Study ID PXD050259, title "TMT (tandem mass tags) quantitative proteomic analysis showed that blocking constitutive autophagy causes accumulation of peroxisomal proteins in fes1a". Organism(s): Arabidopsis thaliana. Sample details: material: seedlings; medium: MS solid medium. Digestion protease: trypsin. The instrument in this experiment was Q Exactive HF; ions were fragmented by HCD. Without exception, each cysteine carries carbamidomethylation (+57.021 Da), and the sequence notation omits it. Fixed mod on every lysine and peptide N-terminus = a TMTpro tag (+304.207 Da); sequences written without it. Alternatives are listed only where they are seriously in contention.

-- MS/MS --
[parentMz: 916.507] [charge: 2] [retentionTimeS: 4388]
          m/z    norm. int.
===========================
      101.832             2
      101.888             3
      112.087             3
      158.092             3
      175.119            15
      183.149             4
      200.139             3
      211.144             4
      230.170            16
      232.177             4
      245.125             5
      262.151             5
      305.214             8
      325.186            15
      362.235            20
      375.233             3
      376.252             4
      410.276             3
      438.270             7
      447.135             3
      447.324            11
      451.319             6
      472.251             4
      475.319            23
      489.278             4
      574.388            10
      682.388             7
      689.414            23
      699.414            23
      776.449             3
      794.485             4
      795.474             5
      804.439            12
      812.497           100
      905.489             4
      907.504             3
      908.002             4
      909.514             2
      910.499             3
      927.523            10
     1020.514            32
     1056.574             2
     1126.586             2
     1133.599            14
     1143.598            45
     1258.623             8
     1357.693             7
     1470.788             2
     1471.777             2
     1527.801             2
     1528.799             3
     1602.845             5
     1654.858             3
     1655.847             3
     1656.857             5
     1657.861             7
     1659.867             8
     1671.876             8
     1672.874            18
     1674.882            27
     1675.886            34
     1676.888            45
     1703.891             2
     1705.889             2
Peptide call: GIVDSEDLPLNISR, 0.99
Modifications: only the fixed ones | Theoretical neutral mass: 1831.0012 Da | Matched intensity: 66% | Cleavages seen: 12 of 13 | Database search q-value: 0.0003 | Order not shown by the fragments: P9-L10
Identified fragments: Imm-R-NH3 = 112.087, y1-NH3+ = 158.092, y1+ = 175.119, int(LP-CO) = 183.149, int(LP) = 211.144, y2-NH3+ = 245.125, y2+ = 262.151, tag ion = 305.214, int(PLN) = 325.186, b1+ = 362.235, y3+ = 375.233, int(LPLN) = 438.270, int(DSED) = 447.135, a2+ = 447.324, y4-NH3+ = 472.251, b2+ = 475.319, y4+ = 489.278, b3+ = 574.388, y6-NH3+ = 682.388, b4+ = 689.414, y6+ = 699.414, b5+ = 776.449, y7-H2O+ = 794.485, y7-NH3+ = 795.474, y7+ = 812.497, b6+ = 905.489, precursor-H2O++ = 907.504, precursor-NH3++ = 908.002, y8-H2O+ = 909.514, y8-NH3+ = 910.499, y8+ = 927.523, b7+ = 1020.514, y9+ = 1056.574, b8+ = 1133.599, y10+ = 1143.598, y11+ = 1258.623, y12+ = 1357.693, y13+ = 1470.788